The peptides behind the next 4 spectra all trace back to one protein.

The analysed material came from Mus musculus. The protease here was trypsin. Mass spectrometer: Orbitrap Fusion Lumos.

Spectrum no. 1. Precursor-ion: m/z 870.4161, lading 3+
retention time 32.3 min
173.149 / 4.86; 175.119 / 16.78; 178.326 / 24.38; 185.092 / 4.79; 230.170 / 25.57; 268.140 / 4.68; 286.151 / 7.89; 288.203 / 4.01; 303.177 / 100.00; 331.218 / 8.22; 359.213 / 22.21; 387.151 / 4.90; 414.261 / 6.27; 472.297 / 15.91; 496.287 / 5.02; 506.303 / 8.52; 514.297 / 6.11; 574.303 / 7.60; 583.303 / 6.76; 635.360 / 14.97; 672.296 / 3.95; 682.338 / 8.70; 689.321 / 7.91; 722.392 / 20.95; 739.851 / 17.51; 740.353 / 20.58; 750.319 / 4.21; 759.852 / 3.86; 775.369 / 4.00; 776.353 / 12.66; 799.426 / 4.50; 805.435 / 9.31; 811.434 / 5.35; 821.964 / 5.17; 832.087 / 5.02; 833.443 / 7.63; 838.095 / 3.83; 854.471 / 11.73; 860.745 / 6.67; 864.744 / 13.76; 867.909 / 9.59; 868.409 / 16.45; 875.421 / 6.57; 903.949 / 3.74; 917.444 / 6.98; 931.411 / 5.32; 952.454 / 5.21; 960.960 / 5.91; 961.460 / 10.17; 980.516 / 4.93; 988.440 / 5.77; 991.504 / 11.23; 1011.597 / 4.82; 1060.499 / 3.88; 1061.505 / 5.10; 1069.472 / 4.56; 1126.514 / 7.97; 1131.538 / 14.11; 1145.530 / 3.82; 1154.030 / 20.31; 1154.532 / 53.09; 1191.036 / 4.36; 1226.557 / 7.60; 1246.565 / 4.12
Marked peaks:
175.119,y1
185.092,SP internal
230.170,cleaved tag
286.151,y2-NH3
303.177,y2
331.218,a1
359.213,b1
387.151,PSSD internal
472.297,b2
635.360,b3
672.296,y6-NH3
682.338,b10++
689.321,y6
722.392,b4
739.851,b11++
740.353,b11++ M+1
775.369,b12++
776.353,y7
864.744,precursor-NH3+++
867.909,b14++
868.409,b14++ M+1
875.421,y8
917.444,b15++
952.454,b16-NH3++
960.960,b16++
961.460,b16++ M+1
1060.499,y10
1061.505,y10 M+1
1069.472,y20++
1131.538,y11
1154.030,b20++
1154.532,b20++ M+1
1246.565,y12
ID: (tmt)-ELYSPSGERDDAGQVSPSSDQR - high, 99%

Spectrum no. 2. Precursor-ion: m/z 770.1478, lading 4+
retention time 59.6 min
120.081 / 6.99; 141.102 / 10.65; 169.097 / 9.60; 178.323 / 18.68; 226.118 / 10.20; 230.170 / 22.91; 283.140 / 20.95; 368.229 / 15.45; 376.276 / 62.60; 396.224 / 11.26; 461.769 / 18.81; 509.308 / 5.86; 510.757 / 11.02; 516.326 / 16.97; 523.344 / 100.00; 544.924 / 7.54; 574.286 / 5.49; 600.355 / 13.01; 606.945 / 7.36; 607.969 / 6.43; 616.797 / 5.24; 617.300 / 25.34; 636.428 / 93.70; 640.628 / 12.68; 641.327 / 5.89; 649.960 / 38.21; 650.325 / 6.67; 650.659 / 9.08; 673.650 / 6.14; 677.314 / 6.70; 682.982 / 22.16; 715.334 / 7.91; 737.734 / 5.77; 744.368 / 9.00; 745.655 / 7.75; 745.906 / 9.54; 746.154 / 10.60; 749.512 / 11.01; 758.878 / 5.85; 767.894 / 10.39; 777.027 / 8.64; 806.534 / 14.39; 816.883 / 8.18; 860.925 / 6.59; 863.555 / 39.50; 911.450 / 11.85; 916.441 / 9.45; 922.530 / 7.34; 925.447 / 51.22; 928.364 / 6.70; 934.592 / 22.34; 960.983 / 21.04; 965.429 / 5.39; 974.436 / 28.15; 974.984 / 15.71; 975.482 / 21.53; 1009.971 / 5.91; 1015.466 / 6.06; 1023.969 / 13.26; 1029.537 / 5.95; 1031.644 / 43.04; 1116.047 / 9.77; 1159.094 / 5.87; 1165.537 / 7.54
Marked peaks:
120.081,imm(F)
141.102,PA-CO internal
169.097,PA internal
226.118,PAG internal
230.170,cleaved tag
283.140,PAGG internal
376.276,y1
396.224,PAGGI internal
461.769,b7-H3PO4++
509.308,PAGGIL internal
510.757,b7++
516.326,y8++
523.344,y2
544.924,b12+++
600.355,b4
606.945,b14+++
616.797,b9++
636.428,y3
649.960,b15+++
682.982,b16+++
715.334,b17+++
745.655,precursor-H3PO4++++
745.906,precursor-H3PO4++++ M+1
746.154,precursor-H3PO4++++ M+2
749.512,y4
767.894,b12-H3PO4++
777.027,b20+++
806.534,y5
816.883,b12++
860.925,b14-H3PO4++
863.555,y6
922.530,b7-H3PO4
925.447,b15-H3PO4++
934.592,y7
965.429,b15-H2O++
974.436,b15++
974.984,b16-H3PO4++
975.482,b16-H3PO4++ M+1
1015.466,b16-NH3++
1023.969,b16++
1029.537,y17++
1031.644,y8
1116.047,b20-H3PO4++
ID: (tmt)-SSPVPRS(ph)PDREDGEEVPAGGILFK(tmt) - fairly high, 95%

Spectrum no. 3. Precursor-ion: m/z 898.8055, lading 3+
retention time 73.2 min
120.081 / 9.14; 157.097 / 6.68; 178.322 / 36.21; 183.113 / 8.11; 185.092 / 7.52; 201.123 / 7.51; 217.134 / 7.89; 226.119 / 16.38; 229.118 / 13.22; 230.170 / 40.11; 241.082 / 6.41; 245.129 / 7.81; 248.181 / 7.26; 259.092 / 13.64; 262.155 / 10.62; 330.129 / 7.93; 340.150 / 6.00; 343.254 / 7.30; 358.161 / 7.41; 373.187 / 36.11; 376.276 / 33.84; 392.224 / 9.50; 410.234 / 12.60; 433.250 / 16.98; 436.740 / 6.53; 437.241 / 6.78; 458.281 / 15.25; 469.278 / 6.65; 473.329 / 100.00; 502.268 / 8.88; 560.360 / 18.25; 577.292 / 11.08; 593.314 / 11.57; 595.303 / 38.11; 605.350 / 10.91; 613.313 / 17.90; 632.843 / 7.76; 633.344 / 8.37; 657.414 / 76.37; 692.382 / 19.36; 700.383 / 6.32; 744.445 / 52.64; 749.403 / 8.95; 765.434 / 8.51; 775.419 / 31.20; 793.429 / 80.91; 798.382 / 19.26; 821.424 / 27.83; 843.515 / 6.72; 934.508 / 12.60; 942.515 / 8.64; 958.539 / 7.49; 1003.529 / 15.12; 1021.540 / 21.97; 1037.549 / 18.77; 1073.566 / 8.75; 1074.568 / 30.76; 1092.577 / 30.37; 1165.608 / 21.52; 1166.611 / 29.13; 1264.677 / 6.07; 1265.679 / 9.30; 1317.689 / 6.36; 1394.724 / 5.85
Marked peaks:
120.081,imm(F)
157.097,SP-CO internal
185.092,SP internal
201.123,VE-CO internal
217.134,PF-CO internal
229.118,VE internal
230.170,cleaved tag
241.082,EE-H2O internal
245.129,PF internal
259.092,EE internal
330.129,VDD internal
340.150,VEE-H2O internal
343.254,b1
358.161,VEE internal
373.187,PFQ internal
376.276,y1
458.281,b2
473.329,y2
560.360,y3
605.350,b3
657.414,y4
692.382,b4
744.445,y5
765.434,a5
775.419,b5-H2O
793.429,b5
843.515,y6
958.539,y7
1037.549,b7
1073.566,y8
1165.608,b8
1166.611,b8 M+1
1264.677,b9
1265.679,b9 M+1
ID: (tmt)-IDFSTPFQVEEVDDVSPSPK(tmt) - high, 99%

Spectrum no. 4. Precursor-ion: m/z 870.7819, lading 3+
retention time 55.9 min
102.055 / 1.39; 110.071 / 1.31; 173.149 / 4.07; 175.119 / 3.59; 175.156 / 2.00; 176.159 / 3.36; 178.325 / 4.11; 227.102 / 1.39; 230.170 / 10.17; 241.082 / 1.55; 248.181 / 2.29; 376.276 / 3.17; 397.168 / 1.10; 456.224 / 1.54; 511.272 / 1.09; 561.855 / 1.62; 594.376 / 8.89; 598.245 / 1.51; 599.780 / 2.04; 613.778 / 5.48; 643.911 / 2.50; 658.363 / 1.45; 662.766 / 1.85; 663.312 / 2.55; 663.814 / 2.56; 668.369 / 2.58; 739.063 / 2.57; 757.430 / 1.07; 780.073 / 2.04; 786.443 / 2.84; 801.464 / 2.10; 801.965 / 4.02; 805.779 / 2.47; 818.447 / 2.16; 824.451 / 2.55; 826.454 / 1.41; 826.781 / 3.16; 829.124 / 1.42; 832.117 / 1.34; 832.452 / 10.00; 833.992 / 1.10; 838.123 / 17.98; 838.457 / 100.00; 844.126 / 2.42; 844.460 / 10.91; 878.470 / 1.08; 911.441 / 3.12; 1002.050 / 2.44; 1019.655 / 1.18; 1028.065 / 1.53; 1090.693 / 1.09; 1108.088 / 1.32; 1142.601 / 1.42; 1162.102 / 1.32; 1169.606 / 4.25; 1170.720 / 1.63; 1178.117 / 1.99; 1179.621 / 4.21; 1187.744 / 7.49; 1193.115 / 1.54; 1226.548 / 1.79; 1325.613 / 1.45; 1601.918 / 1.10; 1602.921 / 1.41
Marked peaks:
102.055,imm(E)
175.119,y1
230.170,cleaved tag
397.168,b1
456.224,b6-H3PO4++
511.272,b3-H3PO4
594.376,y9++
598.245,b8++
613.778,b9-H3PO4++
643.911,y10++
662.766,b9++
663.312,b10-H3PO4++
663.814,b10-H3PO4++ M+1
801.464,y13++
801.965,y13++ M+1
838.123,precursor-H3PO4+++
911.441,b6-H3PO4
1019.655,y7
1090.693,y8
1170.720,y9-NH3
1187.744,y9
1226.548,b9-H3PO4
1325.613,b10-H3PO4
1601.918,y13
1602.921,y13 M+1
ID: (tmt)-S(ph)PDREDGEEVPAGGILFK(tmt)R - high, 99%

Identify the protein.
Synemin (Synm, Q70IV5).